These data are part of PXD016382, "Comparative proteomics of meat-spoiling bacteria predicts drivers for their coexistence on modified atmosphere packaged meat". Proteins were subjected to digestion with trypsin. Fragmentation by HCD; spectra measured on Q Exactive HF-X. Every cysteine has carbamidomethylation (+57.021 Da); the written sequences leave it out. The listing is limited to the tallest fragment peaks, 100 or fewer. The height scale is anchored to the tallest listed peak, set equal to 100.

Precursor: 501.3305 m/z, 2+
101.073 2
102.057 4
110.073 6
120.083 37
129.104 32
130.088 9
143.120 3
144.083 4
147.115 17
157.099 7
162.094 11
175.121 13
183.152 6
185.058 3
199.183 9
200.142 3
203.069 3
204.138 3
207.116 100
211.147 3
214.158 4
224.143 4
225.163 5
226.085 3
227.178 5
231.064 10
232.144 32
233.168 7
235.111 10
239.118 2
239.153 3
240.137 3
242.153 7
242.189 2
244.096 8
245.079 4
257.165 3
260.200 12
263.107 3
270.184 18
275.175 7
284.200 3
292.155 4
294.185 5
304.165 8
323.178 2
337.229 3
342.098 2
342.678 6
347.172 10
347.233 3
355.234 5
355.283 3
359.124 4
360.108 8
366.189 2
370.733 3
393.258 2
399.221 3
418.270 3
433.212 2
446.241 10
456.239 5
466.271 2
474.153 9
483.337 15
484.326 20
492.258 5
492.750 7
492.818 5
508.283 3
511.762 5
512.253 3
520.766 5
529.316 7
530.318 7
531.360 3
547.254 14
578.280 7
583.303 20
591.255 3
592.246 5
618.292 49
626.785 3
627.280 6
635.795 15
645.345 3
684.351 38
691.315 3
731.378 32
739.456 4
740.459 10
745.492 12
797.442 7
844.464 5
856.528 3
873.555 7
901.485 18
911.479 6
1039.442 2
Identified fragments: imm. Q at 101.073; y_1-18 at 129.104; y_1-17 at 130.088; y_1 at 147.115; b_2-18 at 239.153; b_2-17 at 240.137; y_2-18 at 242.189; b_2 at 257.165; y_2 at 260.200; y_3 at 347.233; y_4 at 418.270; precursor-17^2+ at 492.818; y_5 at 531.360; y_7 at 745.492; y_8-17 at 856.528; y_8 at 873.555
Candidates:
#1 KQTILASLK	0.90
Theoretical neutral mass: 1000.6281 Da
Explained intensity: 13%
Cleavages seen: 7 of 8
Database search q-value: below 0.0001
Protein: tRNA (Adenine(22)-N(1))-methyltransferase TrmK (CKN69_09835, A0A7Z8CZ01)
Probably mixed in: VGLLANEER, charge 2, m/z 500.78; its peaks: b_2 at 157.099; y_1 at 175.121; b_3 at 270.184; y_2 at 304.165; y_3 at 433.212; y_4 at 547.254; y_5 at 618.292; y_6 at 731.378; y_7 at 844.464; y_8 at 901.485